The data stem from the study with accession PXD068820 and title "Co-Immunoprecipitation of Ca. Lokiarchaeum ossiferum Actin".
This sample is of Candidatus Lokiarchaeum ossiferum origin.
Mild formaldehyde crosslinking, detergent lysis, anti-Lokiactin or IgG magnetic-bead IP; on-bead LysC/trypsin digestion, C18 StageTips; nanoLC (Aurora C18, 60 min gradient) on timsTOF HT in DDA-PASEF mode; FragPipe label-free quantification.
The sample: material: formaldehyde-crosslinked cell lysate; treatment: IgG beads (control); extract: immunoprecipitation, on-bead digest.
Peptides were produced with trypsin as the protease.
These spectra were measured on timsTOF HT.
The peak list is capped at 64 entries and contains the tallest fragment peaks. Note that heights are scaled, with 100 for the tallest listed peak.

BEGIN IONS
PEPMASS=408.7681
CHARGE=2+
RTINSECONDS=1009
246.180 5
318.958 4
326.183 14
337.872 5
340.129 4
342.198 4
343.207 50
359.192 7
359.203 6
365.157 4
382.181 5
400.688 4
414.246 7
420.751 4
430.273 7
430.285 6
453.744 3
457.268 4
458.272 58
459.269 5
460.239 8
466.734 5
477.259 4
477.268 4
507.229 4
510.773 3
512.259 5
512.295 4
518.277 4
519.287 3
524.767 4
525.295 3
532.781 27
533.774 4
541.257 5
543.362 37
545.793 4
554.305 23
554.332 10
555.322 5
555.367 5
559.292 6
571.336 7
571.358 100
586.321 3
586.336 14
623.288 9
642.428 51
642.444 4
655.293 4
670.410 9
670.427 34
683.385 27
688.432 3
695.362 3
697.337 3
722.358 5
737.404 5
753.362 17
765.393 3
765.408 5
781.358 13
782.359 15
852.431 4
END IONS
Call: RTTVLVK
Reliability: more likely than not
Alternatives: none found
Measured neutral mass: 815.522 Da
Ion assignments:
246.180	y_2
359.203	b_3
458.272	b_4
543.362	a_5
554.332	b_5-NH3
571.358	b_5
642.428	y_6-H2O
670.427	b_6